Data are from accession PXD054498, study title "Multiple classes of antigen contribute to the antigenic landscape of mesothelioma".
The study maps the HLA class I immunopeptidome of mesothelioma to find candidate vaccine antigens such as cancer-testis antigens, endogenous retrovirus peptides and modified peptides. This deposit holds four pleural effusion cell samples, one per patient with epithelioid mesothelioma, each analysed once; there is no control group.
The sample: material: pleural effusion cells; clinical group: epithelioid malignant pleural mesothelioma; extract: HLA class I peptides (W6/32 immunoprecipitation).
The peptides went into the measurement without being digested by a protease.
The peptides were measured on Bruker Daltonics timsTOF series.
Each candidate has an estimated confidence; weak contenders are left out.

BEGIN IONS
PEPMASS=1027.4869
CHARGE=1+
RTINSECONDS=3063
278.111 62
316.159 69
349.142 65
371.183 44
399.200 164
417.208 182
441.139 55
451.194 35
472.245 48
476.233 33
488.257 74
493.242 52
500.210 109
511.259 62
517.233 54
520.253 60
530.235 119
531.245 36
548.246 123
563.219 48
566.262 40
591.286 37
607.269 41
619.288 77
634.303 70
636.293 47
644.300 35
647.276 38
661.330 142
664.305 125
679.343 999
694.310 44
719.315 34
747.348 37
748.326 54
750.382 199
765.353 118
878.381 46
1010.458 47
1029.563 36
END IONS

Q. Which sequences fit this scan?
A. NYAPAFTML
Estimated confidence: confident
Next best: n/a

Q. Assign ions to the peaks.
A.
mz,ion
278.111,b2
316.159,internal-PAF
349.142,b3
417.208,internal-PAFT
451.194,internal-AFTM
493.242,y4-H2O
500.210,b5-NH3
511.259,y4
517.233,b5
548.246,internal-PAFTM
647.276,b6-NH3
661.330,y6-H2O
664.305,b6
679.343,y6
747.348,b7-H2O
748.326,b7-NH3
750.382,y7
765.353,b7
878.381,b8-H2O
1010.458,prec-NH3

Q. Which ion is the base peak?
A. Identity of m/z 679.343: y6 - the last 6 residues (PAFTML), charge 1+.